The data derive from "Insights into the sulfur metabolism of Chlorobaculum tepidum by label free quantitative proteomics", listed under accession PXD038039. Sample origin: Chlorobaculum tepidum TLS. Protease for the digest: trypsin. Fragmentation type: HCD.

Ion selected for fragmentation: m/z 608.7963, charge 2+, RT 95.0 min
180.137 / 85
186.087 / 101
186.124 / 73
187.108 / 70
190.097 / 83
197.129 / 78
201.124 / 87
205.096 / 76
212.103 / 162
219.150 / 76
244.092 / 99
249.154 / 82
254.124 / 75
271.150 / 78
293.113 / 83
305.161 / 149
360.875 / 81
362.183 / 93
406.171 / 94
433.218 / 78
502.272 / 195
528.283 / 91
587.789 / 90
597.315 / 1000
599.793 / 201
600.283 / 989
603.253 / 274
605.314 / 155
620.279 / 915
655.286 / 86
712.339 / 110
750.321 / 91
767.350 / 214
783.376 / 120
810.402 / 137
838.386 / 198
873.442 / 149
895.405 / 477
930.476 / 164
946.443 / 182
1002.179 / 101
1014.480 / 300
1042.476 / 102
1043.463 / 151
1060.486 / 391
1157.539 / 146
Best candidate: RNYADFAGFR - very strong, 99%
Modifications: none | Molecular formula: C55H77N17O15 | Backbone bonds with an ion: 9 of 9 | Protein's organism: Chlorobaculum tepidum | Precursor neutral mass: 1215.578 Da
Matched peaks: [(597.315, "y5"), (600.283, "precursor-NH3^2"), (620.279, "b5"), (895.405, "b8"), (1060.486, "y9"), (1014.480, "a9"), (603.253, "b5-NH3"), (767.350, "b6"), (599.793, "precursor-H2O^2"), (838.386, "b7"), (946.443, "y8"), (1043.463, "y9-NH3"), (305.161, "y2-NH3"), (783.376, "y7"), (712.339, "y6"), (1042.476, "b9"), (362.183, "y3-NH3"), (750.321, "b6-NH3"), (433.218, "y4-NH3"), (271.150, "b2"), (205.096, "internal GF"), (254.124, "b2-NH3")]